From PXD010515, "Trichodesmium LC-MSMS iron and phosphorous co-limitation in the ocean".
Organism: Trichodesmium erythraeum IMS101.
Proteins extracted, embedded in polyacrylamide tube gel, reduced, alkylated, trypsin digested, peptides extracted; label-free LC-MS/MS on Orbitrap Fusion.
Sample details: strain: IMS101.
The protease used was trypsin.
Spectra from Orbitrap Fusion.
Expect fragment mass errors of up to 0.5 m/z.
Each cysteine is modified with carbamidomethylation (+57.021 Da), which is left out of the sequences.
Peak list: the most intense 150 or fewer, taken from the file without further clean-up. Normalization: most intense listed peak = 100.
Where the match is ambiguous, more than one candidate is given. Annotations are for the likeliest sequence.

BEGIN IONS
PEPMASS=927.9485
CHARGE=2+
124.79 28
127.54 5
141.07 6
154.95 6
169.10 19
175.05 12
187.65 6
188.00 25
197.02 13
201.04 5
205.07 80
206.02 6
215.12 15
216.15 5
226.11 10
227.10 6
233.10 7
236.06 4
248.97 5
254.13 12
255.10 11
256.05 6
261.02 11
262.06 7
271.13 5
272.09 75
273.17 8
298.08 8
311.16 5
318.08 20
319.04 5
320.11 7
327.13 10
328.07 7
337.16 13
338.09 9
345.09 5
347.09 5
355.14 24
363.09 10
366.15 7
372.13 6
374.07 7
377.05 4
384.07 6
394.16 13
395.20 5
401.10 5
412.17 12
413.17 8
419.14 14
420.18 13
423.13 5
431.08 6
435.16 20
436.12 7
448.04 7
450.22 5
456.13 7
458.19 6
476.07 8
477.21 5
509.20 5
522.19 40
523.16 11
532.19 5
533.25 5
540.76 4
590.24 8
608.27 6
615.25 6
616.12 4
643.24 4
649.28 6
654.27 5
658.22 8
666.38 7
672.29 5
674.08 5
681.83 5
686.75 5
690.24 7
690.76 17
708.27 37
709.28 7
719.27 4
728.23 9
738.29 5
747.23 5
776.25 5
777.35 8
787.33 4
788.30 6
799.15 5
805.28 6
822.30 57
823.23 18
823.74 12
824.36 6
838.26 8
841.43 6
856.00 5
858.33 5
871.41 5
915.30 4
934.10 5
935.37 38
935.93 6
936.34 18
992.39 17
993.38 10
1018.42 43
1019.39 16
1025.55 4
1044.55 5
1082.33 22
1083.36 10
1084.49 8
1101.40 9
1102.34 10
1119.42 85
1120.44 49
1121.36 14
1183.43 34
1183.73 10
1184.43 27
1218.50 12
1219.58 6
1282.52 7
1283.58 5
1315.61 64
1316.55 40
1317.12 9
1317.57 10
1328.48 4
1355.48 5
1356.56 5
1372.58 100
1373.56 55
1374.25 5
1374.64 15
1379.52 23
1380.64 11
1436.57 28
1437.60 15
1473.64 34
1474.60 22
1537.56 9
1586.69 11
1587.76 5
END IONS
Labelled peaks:
y1 175.05
y2 272.09
y3 435.16
y4 522.19
y5 708.27
y6 822.30
y7 935.37
y8 1082.33
y9 1183.43
y10 1282.52
y11 1379.52
y11++ 690.76
y12 1436.57
y13 1537.56
b2 205.07
b3 318.08
b4 419.14
b5 476.07
b7 672.29
y2-H2O 254.13
y6-NH3 805.28
b2-NH3 188.00
b4-H2O 401.10
b5-H2O 458.19
b7-H2O 654.27
b12-H2O 1315.61
y3 isotope 436.12
y4 isotope 523.16
y5 isotope 709.28
y6 isotope 823.23
y8 isotope 1083.36
y10 isotope 1283.58
b12-H2O isotope 1316.55
y11 isotope 1380.64
y12 isotope 1437.60
Call: GM(+15.99)LTGPVTM(+15.99)LNWSYPR
Certainty: confident, 99%
Chemical formula: C82H127N21O24S2
Calculated monoisotopic mass: 1853.8804 Da
Precursor mass error: +1.1 ppm
Matched intensity: 39%
Source protein: 5-methyltetrahydropteroyltriglutamate--homocysteine methyltransferase (metE, Q117R7)
Organism: Trichodesmium erythraeum